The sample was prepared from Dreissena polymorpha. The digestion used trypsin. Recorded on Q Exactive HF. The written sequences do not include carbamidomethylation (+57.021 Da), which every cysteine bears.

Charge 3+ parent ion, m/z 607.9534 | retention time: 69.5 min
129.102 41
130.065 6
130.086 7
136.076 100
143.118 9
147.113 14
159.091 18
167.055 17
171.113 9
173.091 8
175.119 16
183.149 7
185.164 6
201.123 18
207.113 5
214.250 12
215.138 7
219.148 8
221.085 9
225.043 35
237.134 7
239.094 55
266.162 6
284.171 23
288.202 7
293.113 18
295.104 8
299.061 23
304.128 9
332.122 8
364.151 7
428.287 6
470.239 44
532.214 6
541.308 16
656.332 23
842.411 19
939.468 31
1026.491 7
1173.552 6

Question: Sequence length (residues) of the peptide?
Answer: 16 residues.

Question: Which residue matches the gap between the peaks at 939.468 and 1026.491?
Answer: Delta = 87.023; match: serine (S) (residue mass 87.032).

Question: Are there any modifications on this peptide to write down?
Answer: None to report.

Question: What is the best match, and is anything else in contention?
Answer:
#1 EGYEAVFSPWDTGVHK	very high, 99%

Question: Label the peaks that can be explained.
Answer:
  147.113 y1
  284.171 y2
  541.308 y5
  656.332 y6
  842.411 y7
  939.468 y8
  470.239 y8(2+)
  1026.491 y9
  1173.552 y10
  129.102 y1-18
  130.086 y1-17
  266.162 y2-18
  332.122 b3-18
  532.214 b5-18
  143.118 AV-28 internal
  171.113 AV internal
  237.134 VH internal
  293.113 YE internal
  364.151 YEA internal
  136.076 Imm-Y
  159.091 Imm-W

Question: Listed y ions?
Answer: y1, y2, y5, y6, y7, y8, y9 and y10.

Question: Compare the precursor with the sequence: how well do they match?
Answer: m/z calculated: 607.9529. Resulting error: +0.8 ppm.